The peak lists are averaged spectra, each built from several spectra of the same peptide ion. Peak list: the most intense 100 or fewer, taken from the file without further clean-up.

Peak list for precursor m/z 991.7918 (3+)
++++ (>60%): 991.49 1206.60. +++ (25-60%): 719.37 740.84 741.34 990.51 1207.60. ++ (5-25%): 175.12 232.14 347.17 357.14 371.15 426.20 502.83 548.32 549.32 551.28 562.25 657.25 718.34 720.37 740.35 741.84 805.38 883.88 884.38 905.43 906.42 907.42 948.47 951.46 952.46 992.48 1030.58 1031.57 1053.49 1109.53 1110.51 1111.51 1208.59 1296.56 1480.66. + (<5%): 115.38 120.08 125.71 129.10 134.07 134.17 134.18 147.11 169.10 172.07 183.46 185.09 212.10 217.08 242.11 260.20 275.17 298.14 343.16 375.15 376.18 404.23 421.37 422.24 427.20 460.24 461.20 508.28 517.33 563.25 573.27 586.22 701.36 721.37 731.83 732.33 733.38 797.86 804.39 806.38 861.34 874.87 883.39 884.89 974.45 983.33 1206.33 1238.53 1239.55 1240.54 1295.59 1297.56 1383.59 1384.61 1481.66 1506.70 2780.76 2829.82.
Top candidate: GLN[Deamidated]FAVQYQGKN[Deamidated]GNPSGEGFTSGVTNN[Deamidated]GR
Est. probability: 0.70
Alternatives: GLNFAVQYQGKN[Deamidated]GN[Deamidated]PSGEGFTSGVTNN[Deamidated]GR (prob. 0.20); GLN[Deamidated]FAVQYQGKNGN[Deamidated]PSGEGFTSGVTNN[Deamidated]GR (prob. 0.10)
From protein: Outer membrane porin C (ompC, P06996) | Location: 163-191
Labelled peaks, assuming the first: 175.12 = y1, 232.14 = y2, 347.17 = y3, 461.20 = y4, 562.25 = y5, 718.34 = y7, 805.38 = y8, 906.42 = y9, 1053.49 = y10, 1110.51 = y11, 1239.55 = y12, 1296.56 = y13, 1383.59 = y14, 1480.66 = y15, 740.84 = y15²⁺, 797.86 = y16²⁺, 883.88 = y18²⁺, 731.83 = y15-H2O²⁺, 874.87 = y18-H2O²⁺, 172.07 = int. GN, 185.09 = int. PS, 212.10 = int. NP, 242.11 = int. PSG, 371.15 = int. PSGE, 376.18 = int. LN[Deamidated]F, 120.08 = Imm-F, 563.25 = y5 isotope, 732.33 = y15-H2O²⁺ isotope, 741.34 = y15²⁺ isotope, 741.84 = y15²⁺ 2nd isotope, 806.38 = y8 isotope, 884.38 = y18²⁺ isotope, 884.89 = y18²⁺ 2nd isotope, 907.42 = y9 isotope, 1111.51 = y11 isotope, 1240.54 = y12 isotope, 1297.56 = y13 isotope, 1481.66 = y15 isotope

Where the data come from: Origin (species): Escherichia coli. The peptide ions were fragmented by HCD.